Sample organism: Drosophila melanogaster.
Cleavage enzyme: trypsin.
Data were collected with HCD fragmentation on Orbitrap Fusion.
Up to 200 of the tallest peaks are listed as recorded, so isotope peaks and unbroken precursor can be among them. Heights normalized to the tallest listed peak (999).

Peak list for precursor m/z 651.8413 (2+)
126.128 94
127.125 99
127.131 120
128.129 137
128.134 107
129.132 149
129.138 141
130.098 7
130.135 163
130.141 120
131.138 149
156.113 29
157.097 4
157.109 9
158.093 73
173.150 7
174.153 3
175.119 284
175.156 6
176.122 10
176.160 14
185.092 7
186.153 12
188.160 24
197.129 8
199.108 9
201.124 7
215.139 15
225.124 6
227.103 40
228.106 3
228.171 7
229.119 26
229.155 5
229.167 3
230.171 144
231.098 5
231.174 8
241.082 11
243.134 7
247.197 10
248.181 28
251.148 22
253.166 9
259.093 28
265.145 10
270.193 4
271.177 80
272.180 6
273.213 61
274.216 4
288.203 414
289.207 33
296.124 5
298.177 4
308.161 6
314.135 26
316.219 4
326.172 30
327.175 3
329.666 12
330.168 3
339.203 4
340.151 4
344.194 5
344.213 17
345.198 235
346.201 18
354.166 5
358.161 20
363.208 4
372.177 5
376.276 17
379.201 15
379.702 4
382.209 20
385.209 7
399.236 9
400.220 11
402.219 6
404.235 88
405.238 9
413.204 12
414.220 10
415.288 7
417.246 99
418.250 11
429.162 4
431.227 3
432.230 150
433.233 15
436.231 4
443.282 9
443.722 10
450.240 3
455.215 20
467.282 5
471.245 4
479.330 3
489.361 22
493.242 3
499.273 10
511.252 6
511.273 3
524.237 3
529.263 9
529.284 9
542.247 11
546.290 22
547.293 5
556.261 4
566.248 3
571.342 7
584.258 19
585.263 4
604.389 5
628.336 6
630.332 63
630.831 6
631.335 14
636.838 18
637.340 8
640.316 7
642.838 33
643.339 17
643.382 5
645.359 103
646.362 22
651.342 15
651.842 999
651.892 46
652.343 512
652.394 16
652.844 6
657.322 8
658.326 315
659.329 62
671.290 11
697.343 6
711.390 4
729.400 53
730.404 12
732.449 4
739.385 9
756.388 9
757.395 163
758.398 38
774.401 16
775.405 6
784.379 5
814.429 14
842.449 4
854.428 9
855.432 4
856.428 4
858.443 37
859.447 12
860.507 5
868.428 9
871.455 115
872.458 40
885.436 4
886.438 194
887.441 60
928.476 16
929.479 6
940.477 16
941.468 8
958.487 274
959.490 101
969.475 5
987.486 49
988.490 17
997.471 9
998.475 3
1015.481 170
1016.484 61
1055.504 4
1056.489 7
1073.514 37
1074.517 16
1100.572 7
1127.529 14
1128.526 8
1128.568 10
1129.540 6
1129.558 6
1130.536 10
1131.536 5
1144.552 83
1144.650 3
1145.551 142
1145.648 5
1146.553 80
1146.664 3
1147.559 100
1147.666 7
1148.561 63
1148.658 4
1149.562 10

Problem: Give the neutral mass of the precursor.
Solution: From (m/z − 1.00728) × 2 we get 1301.668 Da.

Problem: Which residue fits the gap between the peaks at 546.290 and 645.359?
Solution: The interval measures 99.069 and matches valine (V), residue mass 99.068.

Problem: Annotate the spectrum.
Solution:
ion	m/z
y1 +R	175.119
y2 +L	288.203
y3 +E	417.246
y4 +E	546.290
y5 +V	645.359
y6 +E	774.401
y7 +P	871.455
y7++	436.231
y8 +S	958.487
b1 +(+229.16)-D	345.198
b2 +S	432.230
b3 +P	529.284
b4 +E	658.326
b5 +V	757.395
b6 +E	886.438
b7 +E	1015.481
b8 +L	1128.568
y1-H2O	157.109
y1-NH3	158.093
y2-H2O	270.193
y2-NH3	271.177
y3-H2O	399.236
y3-NH3	400.220
y4-NH3	529.263
y5-NH3	628.336
y6-H2O	756.388
y7-NH3	854.428
y8-H2O	940.477
y8-NH3	941.468
b2-H2O	414.220
b3-H2O	511.273
b4-H2O	640.316
b5-H2O	739.385
b6-H2O	868.428
b7-H2O	997.471
a2	404.235
a4	630.332
a5	729.400
a6	858.443
a7	987.486
a8	1100.572
prec-H2O++	642.838
prec++	651.842
internal-SP-CO	157.097
internal-SP	185.092
internal-PE-CO	199.108
internal-EV-CO	201.124
internal-EL-CO	215.139
internal-EL-H2O	225.124
internal-PE	227.103
internal-EV	229.119
internal-EE-CO	231.098
internal-EE-H2O	241.082
internal-EL	243.134
internal-EE	259.093
internal-SPE-H2O	296.124
internal-PEV-H2O	308.161
internal-SPE	314.135
internal-PEV	326.172
internal-EVE-H2O	340.151
internal-EEL-H2O	354.166
internal-EVE	358.161
internal-EEL	372.177
internal-SPEV	413.204
internal-PEVE	455.215
internal-VEEL	471.245
internal-PEVEE	584.258
internal-PEVEEL	697.343
tag ion	230.171
reporter	126.128
reporter	127.125
reporter	127.131
reporter	128.129
reporter	128.134
reporter	129.132
reporter	129.138
reporter	130.135
reporter	130.141
reporter	131.138
y1 isotope	176.122
internal-PE isotope	228.106
tag ion isotope	231.174
y2-NH3 isotope	272.180
y2 isotope	289.207
internal-PEV isotope	327.175
b1 isotope	346.201
a2 isotope	405.238
y3 isotope	418.250
b2 isotope	433.233
y4 isotope	547.293
internal-PEVEE isotope	585.263
a4 isotope	631.335
prec-H2O++ isotope	643.339
y5 isotope	646.362
prec++ isotope	652.343
prec++ 2nd isotope	652.844
b4 isotope	659.329
a5 isotope	730.404
b5 isotope	758.398
y6 isotope	775.405
y7-NH3 isotope	855.432
y7-NH3 2nd isotope	856.428
a6 isotope	859.447
y7 isotope	872.458
b6 isotope	887.441
y8 isotope	959.490
a7 isotope	988.490
b7-H2O isotope	998.475
b7 isotope	1016.484

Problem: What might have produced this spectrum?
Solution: (+229.16)-DSPEVEELR
Posterior probability: 99%

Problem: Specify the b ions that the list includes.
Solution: b1, b2, b3, b4, b5, b6, b7 and b8.

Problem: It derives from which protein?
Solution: RE09889p (hoe1, Q8IGX6), residues 552 to 560.